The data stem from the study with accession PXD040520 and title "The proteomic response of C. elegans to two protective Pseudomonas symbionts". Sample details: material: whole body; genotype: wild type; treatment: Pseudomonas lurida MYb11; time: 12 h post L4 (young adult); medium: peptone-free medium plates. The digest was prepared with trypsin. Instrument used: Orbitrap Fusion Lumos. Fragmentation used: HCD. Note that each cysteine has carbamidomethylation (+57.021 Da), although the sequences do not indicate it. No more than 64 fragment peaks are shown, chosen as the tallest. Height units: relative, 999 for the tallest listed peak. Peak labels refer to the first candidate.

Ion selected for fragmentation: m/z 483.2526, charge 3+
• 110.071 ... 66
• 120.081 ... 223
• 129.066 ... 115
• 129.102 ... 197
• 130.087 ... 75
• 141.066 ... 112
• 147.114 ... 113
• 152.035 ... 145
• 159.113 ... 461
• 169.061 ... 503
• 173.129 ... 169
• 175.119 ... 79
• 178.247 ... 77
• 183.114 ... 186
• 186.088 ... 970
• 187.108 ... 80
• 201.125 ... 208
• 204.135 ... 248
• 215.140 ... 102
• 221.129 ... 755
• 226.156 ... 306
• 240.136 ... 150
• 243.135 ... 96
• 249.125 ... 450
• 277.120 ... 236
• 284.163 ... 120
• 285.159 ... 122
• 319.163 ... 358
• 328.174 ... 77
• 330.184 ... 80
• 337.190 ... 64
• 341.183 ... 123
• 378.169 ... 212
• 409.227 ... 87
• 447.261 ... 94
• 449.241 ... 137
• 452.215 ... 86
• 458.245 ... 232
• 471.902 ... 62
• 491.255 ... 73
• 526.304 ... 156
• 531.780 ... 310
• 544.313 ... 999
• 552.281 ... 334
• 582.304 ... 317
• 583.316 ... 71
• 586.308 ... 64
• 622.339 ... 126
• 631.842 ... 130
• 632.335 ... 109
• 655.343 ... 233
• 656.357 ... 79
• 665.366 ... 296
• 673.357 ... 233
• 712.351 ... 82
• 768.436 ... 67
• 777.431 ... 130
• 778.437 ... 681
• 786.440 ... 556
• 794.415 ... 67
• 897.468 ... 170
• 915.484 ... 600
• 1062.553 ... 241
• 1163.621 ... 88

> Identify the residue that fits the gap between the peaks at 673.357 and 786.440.
The match is leucine or isoleucine (L/I): gap 113.083, residue mass 113.084.

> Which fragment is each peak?
147.114 is y1 +K | 204.135 is y2 +G | 319.163 is y3 +N[+0.9840] | 447.261 is y4 +K | 544.313 is y5 +P | 673.357 is y6 +E | 786.440 is y7 +L | 915.484 is y8 +E | 458.245 is y8++ | 1062.553 is y9 +F | 531.780 is y9++ | 582.304 is y10++ +T | 631.842 is y11++ +V | 186.088 is b2 +GQ | 285.159 is b3 +V | 129.102 is y1-H2O | 130.087 is y1-NH3 | 187.108 is y2-NH3 | 655.343 is y6-H2O | 328.174 is y6-H2O++ | 768.436 is y7-H2O | 897.468 is y8-H2O | 449.241 is y8-H2O++ | 169.061 is b2-NH3 | 173.129 is internal VT-CO | 183.114 is internal VT-H2O | 201.125 is internal VT | 215.140 is internal EL-CO | 221.129 is internal TF-CO | 226.156 is internal PK | 243.135 is internal EL | 249.125 is internal TF | 277.120 is internal FE | 341.183 is internal PKN[+0.9840] | 378.169 is internal TFE | 491.255 is internal TFEL | 120.081 is imm. F

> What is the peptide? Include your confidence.
GQVTFELEPKN[+0.9840]GK (prob. 99%)